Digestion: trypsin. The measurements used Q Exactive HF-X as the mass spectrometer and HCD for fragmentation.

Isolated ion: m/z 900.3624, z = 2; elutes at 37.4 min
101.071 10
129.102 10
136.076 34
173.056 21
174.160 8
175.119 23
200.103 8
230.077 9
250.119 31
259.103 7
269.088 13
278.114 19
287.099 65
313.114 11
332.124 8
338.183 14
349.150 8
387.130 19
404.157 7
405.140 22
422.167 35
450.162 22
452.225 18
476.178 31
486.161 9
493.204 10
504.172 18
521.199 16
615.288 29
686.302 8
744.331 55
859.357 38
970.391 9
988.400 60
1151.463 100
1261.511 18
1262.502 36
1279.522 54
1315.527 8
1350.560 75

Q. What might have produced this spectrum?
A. {"GDNYAQYEDEYNYR": "99%"}

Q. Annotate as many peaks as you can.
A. 1151.463 is y8, 1350.560 is y10, 287.099 is b3, 988.400 is y7, 744.331 is y5, 1279.522 is y9, 859.357 is y6, 1262.502 is y9-NH3, 422.167 is a4, 136.076 is imm Y, 250.119 is NY-CO internal, 615.288 is y4, 175.119 is y1, 450.162 is b4, 173.056 is b2, 278.114 is NY internal, 504.172 is b5-NH3, 1261.511 is y9-H2O, 452.225 is y3, 521.199 is b5, 338.183 is y2, 269.088 is b3-H2O, 493.204 is a5, 101.071 is imm Q, 230.077 is DN internal, 970.391 is y7-H2O, 349.150 is NYA internal, 200.103 is AQ internal, 259.103 is a3

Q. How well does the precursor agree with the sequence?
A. Expected m/z 900.3608; deviation +1.8 ppm.

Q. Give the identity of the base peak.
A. m/z 1151.463 is identified as y8, representing the last 8 residues (YEDEYNYR), charge 1+.

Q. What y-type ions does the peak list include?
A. y1, y2, y3, y4, y5, y6, y7, y8, y9 and y10.

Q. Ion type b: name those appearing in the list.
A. b2, b3, b4 and b5.